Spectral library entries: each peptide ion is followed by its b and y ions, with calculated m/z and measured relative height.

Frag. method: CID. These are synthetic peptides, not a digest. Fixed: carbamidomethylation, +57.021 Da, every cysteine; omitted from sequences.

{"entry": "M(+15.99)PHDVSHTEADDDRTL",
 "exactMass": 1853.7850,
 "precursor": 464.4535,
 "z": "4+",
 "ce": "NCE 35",
 "masses": [132.102, 191.581, 195.129, 233.150, 245.095, 249.094, 252.642, 274.118, 298.628, 307.801, 310.156, 350.815, 367.669, 374.494, 382.154, 389.251, 391.511, 403.188, 410.674, 412.837, 420.521, 451.179, 461.198, 467.709, 489.521, 491.887, 497.181, 504.278, 518.233, 525.719, 537.573, 541.555, 561.238, 569.924, 586.763, 596.250, 618.751, 619.305, 630.279, 676.265, 679.813, 683.282, 733.778, 734.332, 737.326, 805.369, 820.341, 854.382, 921.388, 934.411, 1035.459],
 "heights": [1, 1, 1, 6, 4, 3, 5, 1, 3, 1, 27, 22, 8, 10, 5, 31, 6, 3, 7, 100, 5, 70, 1, 1, 6, 1, 12, 47, 5, 15, 4, 14, 30, 81, 3, 2, 41, 77, 4, 27, 2, 1, 1, 6, 1, 4, 1, 1, 1, 1, 1],
 "ann": ["y1", "b3++", "y3++", "y2", "b2", "b4++", "y4++", "b7+++", "b5++", "b8+++", "y5++", "b9+++", "y6++", "b10+++", "b3", "y3", "y10+++", "y7++", "b7++", "b11+++", "y11+++", "b12+++", "b8++", "y8++", "b13+++", "y13+++", "b4", "y4", "y9++", "b9++", "y14+++", "b14+++", "b10++", "y15+++", "y10++", "b5", "b11++", "y5", "y11++", "b12++", "y12++", "b6", "b13++", "y6", "y13++", "y7", "b7", "y15++", "b8", "y8", "y9"]}

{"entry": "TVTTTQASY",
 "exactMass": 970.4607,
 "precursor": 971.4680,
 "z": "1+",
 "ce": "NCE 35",
 "masses": [269.113, 302.171, 340.150, 403.219, 468.209, 504.266, 569.257, 632.325, 670.304, 703.362, 771.352, 790.394, 870.420],
 "heights": [1, 2, 1, 3, 46, 7, 21, 41, 18, 100, 64, 62, 1],
 "ann": ["y2", "b3", "y3", "b4", "y4", "b5", "y5", "b6", "y6", "b7", "y7", "b8", "y8"]}

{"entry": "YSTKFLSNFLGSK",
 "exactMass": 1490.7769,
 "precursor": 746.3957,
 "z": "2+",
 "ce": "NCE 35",
 "masses": [234.145, 251.103, 291.166, 333.184, 352.150, 370.703, 404.250, 414.219, 433.243, 471.240, 480.245, 551.319, 570.824, 601.316, 621.348, 627.314, 664.864, 665.362, 673.343, 740.398, 752.394, 827.430, 865.478, 941.473, 1012.546, 1088.541, 1140.641, 1201.625, 1241.689, 1258.647, 1328.721, 1345.679],
 "heights": [2, 1, 10, 1, 1, 1, 8, 1, 1, 1, 7, 9, 9, 2, 25, 22, 10, 22, 3, 4, 15, 6, 61, 3, 100, 4, 9, 6, 5, 2, 2, 4],
 "ann": ["y2", "b2", "y3", "y6++", "b3", "b6++", "y4", "b7++", "y8++", "b8++", "b4", "y5", "y10++", "b10++", "y11++", "b5", "y12++", "y6", "b12++", "b6", "y7", "b7", "y8", "b8", "y9", "b9", "y10", "b10", "y11", "b11", "y12", "b12"]}

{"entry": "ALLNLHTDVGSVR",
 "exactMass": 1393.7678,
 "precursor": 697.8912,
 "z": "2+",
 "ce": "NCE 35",
 "masses": [274.187, 298.213, 361.219, 367.196, 382.227, 412.255, 418.241, 435.725, 439.740, 489.274, 492.267, 517.309, 525.340, 549.289, 561.301, 605.831, 632.336, 662.373, 662.398, 733.384, 763.446, 870.443, 878.473, 977.541, 983.527, 1034.563, 1097.570, 1121.595, 1210.654, 1220.663],
 "heights": [1, 3, 2, 5, 1, 12, 16, 10, 1, 2, 3, 49, 15, 29, 1, 41, 19, 34, 34, 59, 11, 100, 29, 10, 22, 3, 19, 2, 4, 3],
 "ann": ["y2", "b3", "y3", "y7++", "b7++", "b4", "y4", "y8++", "b8++", "b9++", "y9++", "y5", "b5", "y10++", "b11++", "y11++", "y6", "y12++", "b6", "y7", "b7", "y8", "b8", "b9", "y9", "b10", "y10", "b11", "y11", "b12"]}

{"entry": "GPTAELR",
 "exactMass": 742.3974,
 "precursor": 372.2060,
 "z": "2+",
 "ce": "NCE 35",
 "masses": [155.081, 175.119, 256.129, 288.203, 295.169, 327.166, 343.695, 417.246, 456.209, 488.283, 569.293, 589.330, 686.383],
 "heights": [17, 13, 18, 13, 16, 12, 100, 34, 7, 47, 5, 42, 1],
 "ann": ["b2", "y1", "b3", "y2", "y5++", "b4", "y6++", "y3", "b5", "y4", "b6", "y5", "y6"]}

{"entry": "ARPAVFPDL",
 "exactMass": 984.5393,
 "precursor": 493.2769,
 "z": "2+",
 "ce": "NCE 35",
 "masses": [228.146, 247.129, 248.156, 321.690, 325.198, 344.182, 370.216, 396.235, 495.304, 590.318, 642.372, 661.356, 739.425, 758.408, 854.452],
 "heights": [10, 6, 1, 1, 1, 95, 8, 12, 1, 1, 100, 1, 1, 21, 9],
 "ann": ["b2", "y2", "b5++", "b6++", "b3", "y3", "b7++", "b4", "b5", "y5", "b6", "y6", "b7", "y7", "b8"]}

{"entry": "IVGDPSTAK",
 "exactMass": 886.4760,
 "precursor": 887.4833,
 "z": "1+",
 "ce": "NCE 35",
 "masses": [270.181, 319.198, 385.208, 406.230, 482.261, 503.282, 569.293, 618.309, 670.341, 675.331, 741.378, 774.399],
 "heights": [1, 2, 1, 2, 1, 100, 4, 1, 4, 9, 14, 2],
 "ann": ["b3", "y3", "b4", "y4", "b5", "y5", "b6", "y6", "b7", "y7", "b8", "y8"]}

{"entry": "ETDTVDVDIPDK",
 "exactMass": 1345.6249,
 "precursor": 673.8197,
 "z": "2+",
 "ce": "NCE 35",
 "masses": [231.098, 262.140, 346.124, 359.193, 401.203, 447.172, 472.277, 501.261, 546.241, 558.775, 587.304, 609.298, 661.268, 686.372, 760.336, 801.399, 875.363, 900.467, 988.447, 1001.515, 1085.500, 1116.542, 1200.527],
 "heights": [2, 3, 1, 100, 1, 3, 18, 2, 12, 2, 36, 1, 3, 13, 6, 84, 9, 16, 29, 5, 1, 9, 1],
 "ann": ["b2", "y2", "b3", "y3", "y7++", "b4", "y4", "y9++", "b5", "y10++", "y5", "y11++", "b6", "y6", "b7", "y7", "b8", "y8", "b9", "y9", "b10", "y10", "b11"]}

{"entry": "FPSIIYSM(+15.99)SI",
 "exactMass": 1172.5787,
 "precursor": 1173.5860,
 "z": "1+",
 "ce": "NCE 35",
 "masses": [332.160, 366.169, 445.245, 453.201, 558.329, 616.265, 721.392, 729.349, 808.424, 842.433, 929.465, 955.459, 1026.518, 1042.491],
 "heights": [1, 4, 10, 11, 77, 45, 100, 51, 33, 20, 11, 56, 18, 55],
 "ann": ["b3", "y3", "b4", "y4", "b5", "y5", "b6", "y6", "b7", "y7", "y8", "b8", "y9", "b9"]}

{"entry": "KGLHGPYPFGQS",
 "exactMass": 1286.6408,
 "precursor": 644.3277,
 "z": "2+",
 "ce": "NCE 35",
 "masses": [186.124, 234.108, 291.130, 295.674, 299.208, 377.206, 425.732, 436.267, 438.198, 493.288, 495.227, 499.266, 527.777, 535.251, 551.769, 580.280, 590.341, 591.806, 698.314, 753.404, 795.367, 850.457, 852.389, 989.448, 997.525, 1054.547, 1102.532, 1159.553, 1182.605],
 "heights": [1, 2, 2, 1, 2, 1, 2, 29, 2, 5, 1, 8, 11, 52, 1, 3, 2, 100, 1, 73, 6, 4, 26, 8, 26, 13, 1, 8, 1],
 "ann": ["b2", "y2", "y3", "b6++", "b3", "b7++", "b8++", "b4", "y4", "b5", "y9++", "b9++", "b10++", "y5", "y10++", "y11++", "b6", "b11++", "y6", "b7", "y7", "b8", "y8", "y9", "b9", "b10", "y10", "y11", "b11"]}

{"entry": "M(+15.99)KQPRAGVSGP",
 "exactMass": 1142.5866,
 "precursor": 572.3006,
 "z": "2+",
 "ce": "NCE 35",
 "masses": [260.124, 276.138, 322.180, 404.196, 487.251, 514.769, 643.352, 740.405, 868.464, 884.477, 1028.531],
 "heights": [8, 32, 7, 40, 7, 37, 6, 100, 56, 13, 3],
 "ann": ["y3", "b2", "y7++", "b3", "y6", "b10++", "y7", "y8", "y9", "b8", "b10"]}

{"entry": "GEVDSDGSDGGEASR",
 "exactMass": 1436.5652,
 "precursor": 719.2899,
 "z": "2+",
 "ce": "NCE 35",
 "masses": [262.151, 286.140, 333.188, 401.167, 462.231, 488.199, 519.210, 519.252, 576.274, 576.724, 603.226, 626.258, 660.247, 691.301, 747.279, 778.333, 835.354, 862.306, 919.328, 950.381, 1037.413, 1105.392, 1152.440, 1176.429, 1251.508, 1263.461],
 "heights": [13, 12, 25, 19, 24, 12, 27, 27, 59, 59, 23, 58, 18, 31, 19, 49, 79, 30, 12, 100, 83, 23, 82, 4, 13, 15],
 "ann": ["y2", "b3", "y3", "b4", "y4", "b5", "y11++", "y5", "y6", "y12++", "b6", "y13++", "b7", "y7", "b8", "y8", "y9", "b9", "b10", "y10", "y11", "b12", "y12", "b13", "y13", "b14"]}

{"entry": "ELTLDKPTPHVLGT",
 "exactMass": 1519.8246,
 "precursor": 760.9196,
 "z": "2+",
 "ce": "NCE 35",
 "masses": [243.134, 290.171, 344.182, 389.239, 399.224, 411.229, 457.266, 475.277, 498.274, 526.298, 566.803, 572.293, 589.332, 616.338, 623.351, 639.856, 672.880, 696.398, 700.388, 701.390, 797.440, 821.452, 898.488, 949.547, 995.541, 1064.573, 1132.600, 1177.658, 1231.668, 1278.705, 1344.752],
 "heights": [2, 1, 5, 2, 2, 4, 2, 1, 1, 3, 53, 11, 5, 100, 24, 34, 99, 8, 12, 69, 2, 24, 16, 21, 2, 15, 11, 5, 11, 10, 1],
 "ann": ["b2", "y3", "b3", "y4", "b7++", "y8++", "b4", "y9++", "b9++", "y5", "b10++", "b5", "y11++", "b11++", "y6", "y12++", "b12++", "y13++", "b6", "b13++", "b7", "y8", "b8", "y9", "b9", "y10", "b10", "y11", "b11", "y12", "b12"]}